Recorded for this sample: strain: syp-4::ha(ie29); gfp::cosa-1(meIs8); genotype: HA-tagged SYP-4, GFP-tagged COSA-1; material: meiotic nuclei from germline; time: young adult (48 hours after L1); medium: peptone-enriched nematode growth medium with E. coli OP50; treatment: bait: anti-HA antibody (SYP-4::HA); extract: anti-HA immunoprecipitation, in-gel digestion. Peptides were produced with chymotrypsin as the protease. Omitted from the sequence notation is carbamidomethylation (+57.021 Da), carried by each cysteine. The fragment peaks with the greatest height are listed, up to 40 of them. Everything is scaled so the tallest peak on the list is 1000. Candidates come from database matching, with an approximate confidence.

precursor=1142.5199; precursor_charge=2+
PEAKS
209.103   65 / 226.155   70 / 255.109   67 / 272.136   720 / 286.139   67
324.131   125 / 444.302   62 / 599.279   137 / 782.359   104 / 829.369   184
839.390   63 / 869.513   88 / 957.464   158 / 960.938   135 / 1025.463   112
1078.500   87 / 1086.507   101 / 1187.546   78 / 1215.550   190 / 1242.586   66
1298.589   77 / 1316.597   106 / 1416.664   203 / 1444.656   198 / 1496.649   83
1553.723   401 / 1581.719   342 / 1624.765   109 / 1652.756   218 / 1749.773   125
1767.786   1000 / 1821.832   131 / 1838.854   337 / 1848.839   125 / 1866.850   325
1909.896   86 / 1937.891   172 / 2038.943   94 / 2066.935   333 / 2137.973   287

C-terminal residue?
Q, glutamine.

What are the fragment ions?
272.136  b2 +RD
599.279  b5 +PTE
829.369  b7 +TE
957.464  b8 +K
1086.507  b9 +E
1215.550  b10 +E
1316.597  b11 +T
1444.656  b13 +GA
1581.719  b14 +H
1652.756  b15 +A
1767.786  b16 +D
1866.850  b17 +V
1937.891  b18 +A
2066.935  b19 +E
2137.973  b20 +A
255.109  b2-NH3
1298.589  b11-H2O
782.359  b14-H2O^2+
1749.773  b16-H2O
1848.839  b17-H2O
960.938  b18-NH3^2+
1025.463  b19-NH3^2+
1416.664  a13
1553.723  a14
1624.765  a15
1838.854  a17
1909.896  a18
2038.943  a19
209.103  internal AH
286.139  internal ADV
324.131  internal HAD

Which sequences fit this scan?
1. RDPTETEKEETGAHADVAEAQ (prob. 99%)

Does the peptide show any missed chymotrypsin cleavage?
No.

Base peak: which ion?
mz=1767.786; ion=b16; description=the first 16 residues (RDPTETEKEETGAHAD), charge 1+

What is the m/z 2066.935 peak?
The peak at m/z 2066.935 is the ion b19, which here means the first 19 residues (RDPTETEKEETGAHADVAE), charge 1+.